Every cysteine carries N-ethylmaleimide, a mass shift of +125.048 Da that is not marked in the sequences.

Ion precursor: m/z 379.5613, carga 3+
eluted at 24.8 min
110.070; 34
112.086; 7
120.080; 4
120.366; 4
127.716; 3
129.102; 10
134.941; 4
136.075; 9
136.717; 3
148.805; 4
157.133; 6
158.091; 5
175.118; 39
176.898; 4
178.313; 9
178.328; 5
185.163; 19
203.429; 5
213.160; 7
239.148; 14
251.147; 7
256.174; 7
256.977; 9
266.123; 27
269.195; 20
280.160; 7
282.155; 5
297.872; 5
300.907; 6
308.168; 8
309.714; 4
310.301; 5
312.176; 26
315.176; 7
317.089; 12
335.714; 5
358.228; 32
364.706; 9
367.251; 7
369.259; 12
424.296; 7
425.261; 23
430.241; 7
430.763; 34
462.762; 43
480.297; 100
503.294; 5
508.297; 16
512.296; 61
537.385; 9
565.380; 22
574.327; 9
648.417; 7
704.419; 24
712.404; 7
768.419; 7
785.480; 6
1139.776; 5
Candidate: LVRPVM(ox)IHR (99%)
PTMs: oxidation on M6
Chemical formula: C50H89N17O11S
Precursor error: -2.4 ppm
Matched intensity: 66%
Backbone bonds with an ion: 7 of 8
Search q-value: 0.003
Residues whose order the peaks leave open: P4-V5
Ions assigned: immonium H = 110.07, immonium R-NH3 = 112.09, y1-NH3 = 158.09, y1 = 175.12, a2 = 185.16, b2 = 213.16, y2 = 312.18, precursor-CH4SO(3+) = 358.23, b3 = 369.26, y3 = 425.26, y7-CH4SO(2+) = 430.76, y7(2+) = 462.76, y8-CH4SO(2+) = 480.30, y4-CH4SO = 508.30, y8(2+) = 512.30, a5 = 537.39, b5 = 565.38, b6-CH4SO = 648.42, y6-CH4SO = 704.42, y6 = 768.42

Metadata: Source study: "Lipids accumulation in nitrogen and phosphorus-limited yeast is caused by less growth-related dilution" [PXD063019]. The study covers Yarrowia lipolytica and Rhodotorula toruloides. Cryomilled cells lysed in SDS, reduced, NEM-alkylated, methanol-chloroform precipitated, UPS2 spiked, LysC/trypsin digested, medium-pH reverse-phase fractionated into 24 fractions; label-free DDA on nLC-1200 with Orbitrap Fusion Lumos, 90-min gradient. Conditions of this sample: strain: IFO0880; material: cells; method: label-free data-dependent acquisition, Orbitrap Fusion Lumos. Digestion enzyme: trypsin. Fragmentation | HCD.